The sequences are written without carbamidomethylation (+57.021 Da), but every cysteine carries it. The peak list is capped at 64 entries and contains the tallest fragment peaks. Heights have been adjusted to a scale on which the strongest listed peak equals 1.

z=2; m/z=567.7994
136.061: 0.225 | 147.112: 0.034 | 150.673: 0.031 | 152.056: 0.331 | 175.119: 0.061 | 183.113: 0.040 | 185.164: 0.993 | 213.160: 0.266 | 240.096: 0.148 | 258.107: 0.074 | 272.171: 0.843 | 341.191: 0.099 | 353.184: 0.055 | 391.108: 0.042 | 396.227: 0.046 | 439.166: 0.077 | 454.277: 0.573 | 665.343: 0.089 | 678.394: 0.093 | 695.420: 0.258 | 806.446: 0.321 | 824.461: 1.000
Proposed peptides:
1) LVEQLLS(ph)PR: very high
Mods: phosphorylation on S7; Calculated monoisotopic mass: 1133.5846 Da; Share of listed intensity explained: 79%; Backbone bonds with an ion: 5 of 8; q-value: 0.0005; Source protein: Isoform 2 of Septin-5 (SEPTIN5, Q99719-2); Protein positions: 11-19; Taxon: Homo sapiens; Observed mass: 1133.584 Da; Order taken from the database: L1-V2, E3-Q4
Labelled peaks:
mz,ion
175.119,y1
185.164,a2
213.160,b2
240.096,internal EQ-H2O
258.107,internal EQ
272.171,y2
341.191,y3-H3PO4
439.166,y3
454.277,y4-H3PO4
665.343,y5
695.420,y6-H3PO4
824.461,y7-H3PO4

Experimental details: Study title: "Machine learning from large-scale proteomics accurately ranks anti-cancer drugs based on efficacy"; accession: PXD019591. The sample derives from Homo sapiens. Sample conditions: material: cancer cell line. Protein cleavage by trypsin. The spectra were recorded on Q Exactive Plus.